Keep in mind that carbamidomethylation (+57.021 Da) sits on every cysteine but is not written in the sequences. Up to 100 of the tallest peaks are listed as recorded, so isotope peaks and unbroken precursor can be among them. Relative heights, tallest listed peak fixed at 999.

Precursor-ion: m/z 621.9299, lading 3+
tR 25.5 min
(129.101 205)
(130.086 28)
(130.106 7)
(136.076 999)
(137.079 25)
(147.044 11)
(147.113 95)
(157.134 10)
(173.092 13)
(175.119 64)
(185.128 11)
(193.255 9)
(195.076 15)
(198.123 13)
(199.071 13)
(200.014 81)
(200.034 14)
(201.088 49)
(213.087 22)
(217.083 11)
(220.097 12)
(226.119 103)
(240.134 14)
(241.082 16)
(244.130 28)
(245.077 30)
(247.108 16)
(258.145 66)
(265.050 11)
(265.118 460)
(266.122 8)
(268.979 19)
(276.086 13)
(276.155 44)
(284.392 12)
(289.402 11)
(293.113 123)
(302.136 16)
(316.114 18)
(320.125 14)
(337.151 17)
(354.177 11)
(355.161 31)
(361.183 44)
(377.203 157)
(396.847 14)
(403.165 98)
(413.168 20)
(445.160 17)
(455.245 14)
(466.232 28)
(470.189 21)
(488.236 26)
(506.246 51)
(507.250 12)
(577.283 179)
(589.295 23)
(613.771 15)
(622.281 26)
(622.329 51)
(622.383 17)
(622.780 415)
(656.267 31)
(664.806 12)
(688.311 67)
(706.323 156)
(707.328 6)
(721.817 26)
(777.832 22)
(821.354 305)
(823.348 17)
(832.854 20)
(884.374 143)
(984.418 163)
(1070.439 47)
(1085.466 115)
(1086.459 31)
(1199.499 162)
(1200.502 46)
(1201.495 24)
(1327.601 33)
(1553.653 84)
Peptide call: YEEDKNTYDEAETEK, probability 99%
Molecular formula: C78H114N18O35
Matched intensity: 66%
Bond coverage: 13 of 14
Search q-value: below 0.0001
Protein: Uncharacterized protein (FUT82_06465, A0A0B7GV07)
Location: 58-72
Observed mass: 1862.768 Da
Peak assignments:
147.11 → y_1
276.16 → y_2
377.20 → y_3
506.25 → y_4
577.28 → y_5
706.32 → y_6
821.35 → y_7
984.42 → y_8
1085.47 → y_9
1199.50 → y_10
1327.60 → y_11
721.82 → y_12++
293.11 → b_2
130.09 → y_1-NH3
258.15 → y_2-H2O
488.24 → y_4-H2O
688.31 → y_6-H2O
1553.65 → y_13-H2O
777.83 → y_13-NH3++
265.12 → a_2
173.09 → internal EA-CO
201.09 → internal EA
217.08 → internal ED-CO
244.13 → internal DK
245.08 → internal ED
302.14 → internal AET
316.11 → internal DEA
445.16 → internal DEAE
136.08 → imm Y
137.08 → imm Y isotope
266.12 → a_2 isotope
507.25 → y_4 isotope
707.33 → y_6 isotope
1200.50 → y_10 isotope
1201.50 → y_10 2nd isotope

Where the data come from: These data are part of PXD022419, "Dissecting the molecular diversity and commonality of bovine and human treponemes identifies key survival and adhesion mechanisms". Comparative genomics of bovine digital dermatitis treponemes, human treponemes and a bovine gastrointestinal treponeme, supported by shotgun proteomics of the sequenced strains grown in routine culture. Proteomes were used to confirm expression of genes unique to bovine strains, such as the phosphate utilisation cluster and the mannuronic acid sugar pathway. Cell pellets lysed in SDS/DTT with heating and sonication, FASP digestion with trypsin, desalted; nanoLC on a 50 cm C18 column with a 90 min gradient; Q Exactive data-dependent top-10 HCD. Sample conditions: organism: Treponema phagedenis; material: cell pellet. The sample was digested using trypsin. Measured on Q Exactive.